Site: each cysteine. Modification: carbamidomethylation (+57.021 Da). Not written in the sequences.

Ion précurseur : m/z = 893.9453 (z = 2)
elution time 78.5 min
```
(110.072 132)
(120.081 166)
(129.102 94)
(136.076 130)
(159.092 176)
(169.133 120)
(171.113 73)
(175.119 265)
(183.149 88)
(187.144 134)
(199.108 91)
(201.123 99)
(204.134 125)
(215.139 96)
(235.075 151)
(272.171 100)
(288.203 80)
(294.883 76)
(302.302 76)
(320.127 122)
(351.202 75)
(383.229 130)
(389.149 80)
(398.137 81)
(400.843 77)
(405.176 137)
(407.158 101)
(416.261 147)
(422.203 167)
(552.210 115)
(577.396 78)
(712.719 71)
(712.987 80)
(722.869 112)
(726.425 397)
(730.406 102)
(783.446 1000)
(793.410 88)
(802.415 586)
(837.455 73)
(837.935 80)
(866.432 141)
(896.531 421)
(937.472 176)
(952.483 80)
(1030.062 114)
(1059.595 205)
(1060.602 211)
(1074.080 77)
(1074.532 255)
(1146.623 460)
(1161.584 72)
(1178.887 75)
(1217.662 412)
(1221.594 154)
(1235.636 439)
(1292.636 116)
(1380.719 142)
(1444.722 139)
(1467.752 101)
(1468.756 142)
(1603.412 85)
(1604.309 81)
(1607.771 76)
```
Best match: TAM[Oxidation]SYASYLGPNVQIR (prob. 0.99)
Elemental formula: C78H123N21O25S; Precursor error: +2.3 ppm; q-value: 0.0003; Order not fixed by the main ion series: T1-M3, P11-V13
Fragment annotation: 783.446 -> y7, 1146.623 -> y10, 896.531 -> y8, 1217.662 -> y11, 726.425 -> y6, 175.119 -> y1, 1060.602 -> y9 iso1, 1059.595 -> y9, 235.075 -> internal M[Oxidation]S, 416.261 -> y3, 1380.719 -> y12, 1468.756 -> y13 iso1, 136.076 -> immonium Y, 320.127 -> b3, 552.210 -> b5-H2O, 1467.752 -> y13, 407.158 -> b4, 398.137 -> internal M[Oxidation]SY, 288.203 -> y2, 389.149 -> b4-H2O, 171.113 -> internal LG

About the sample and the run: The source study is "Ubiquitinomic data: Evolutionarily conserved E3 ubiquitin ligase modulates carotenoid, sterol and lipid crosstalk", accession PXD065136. The sample under study is from Phaffia rhodozyma. The sample: strain: CBS 6938; material: cells; time: 12 h culture; extract: K-ε-GG ubiquitin remnant peptide enrichment. The protease here was trypsin. The fragmentation method was HCD, and the measurements were made on Q Exactive HF-X.